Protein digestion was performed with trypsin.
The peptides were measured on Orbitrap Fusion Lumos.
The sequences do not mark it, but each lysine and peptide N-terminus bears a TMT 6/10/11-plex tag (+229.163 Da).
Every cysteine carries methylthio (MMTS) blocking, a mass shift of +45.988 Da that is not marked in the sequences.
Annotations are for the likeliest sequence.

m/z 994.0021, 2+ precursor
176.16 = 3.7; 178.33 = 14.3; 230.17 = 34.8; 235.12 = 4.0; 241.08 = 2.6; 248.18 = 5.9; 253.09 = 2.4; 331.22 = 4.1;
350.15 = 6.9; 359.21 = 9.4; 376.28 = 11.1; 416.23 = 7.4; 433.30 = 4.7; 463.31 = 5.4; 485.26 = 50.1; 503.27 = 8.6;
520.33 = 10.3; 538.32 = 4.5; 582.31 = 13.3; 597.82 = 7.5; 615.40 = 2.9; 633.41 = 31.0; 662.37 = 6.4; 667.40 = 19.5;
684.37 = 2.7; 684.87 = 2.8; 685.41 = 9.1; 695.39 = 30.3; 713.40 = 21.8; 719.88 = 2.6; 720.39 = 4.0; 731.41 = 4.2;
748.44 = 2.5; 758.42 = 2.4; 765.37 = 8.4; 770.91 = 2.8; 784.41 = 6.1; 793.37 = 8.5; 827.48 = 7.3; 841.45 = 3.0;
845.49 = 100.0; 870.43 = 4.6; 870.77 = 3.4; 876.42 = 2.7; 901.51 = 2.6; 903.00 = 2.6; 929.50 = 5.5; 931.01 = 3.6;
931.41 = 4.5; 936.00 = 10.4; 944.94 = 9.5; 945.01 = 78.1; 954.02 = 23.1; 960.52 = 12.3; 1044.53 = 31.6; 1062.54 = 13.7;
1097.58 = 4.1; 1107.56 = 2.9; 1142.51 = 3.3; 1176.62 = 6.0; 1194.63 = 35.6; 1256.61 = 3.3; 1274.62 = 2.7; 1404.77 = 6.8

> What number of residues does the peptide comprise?
Its length is 14 residues.

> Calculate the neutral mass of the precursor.
1985.990 Da. Working: subtract the proton mass 1.00728 from the m/z, then multiply by 2.

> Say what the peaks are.
y(1) +K	376.28
y(2) +S	463.31
y(3) +G	520.33
y(4) +L	633.41
y(5) +D	748.44
y(6) +P	845.49
y(7) +D	960.52
y(8) +H	1097.58
y(9) +P	1194.63
y(9)++	597.82
y(11) +PI	1404.77
b(1) +E	359.21
b(2) +G	416.23
b(5) +S(+79.97)PI	793.37
b(8) +PHD	1142.51
y(4)-H2O	615.40
y(5)-NH3	731.41
y(6)-H2O	827.48
y(9)-H2O	1176.62
b(3)-H3PO4	485.26
b(4)-H3PO4	582.31
b(5)-H3PO4	695.39
b(7)-H3PO4	929.50
b(8)-H3PO4	1044.53
b(10)-H3PO4	1256.61
a(1)	331.22
a(5)	765.37
precursor-H3PO4++	945.01
int PH	235.12
int HD	253.09
int PHD	350.15
cleaved tag	230.17

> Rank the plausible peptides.
EGS(+79.97)PIPHDPDLGSK
Probability correct: 0.99

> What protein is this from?
Forkhead box protein K1 (Foxk1, P42128), residues 429 to 442.

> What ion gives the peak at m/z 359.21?
Ion b(1) is the peak at m/z 359.21: the first residue (E), charge 1+.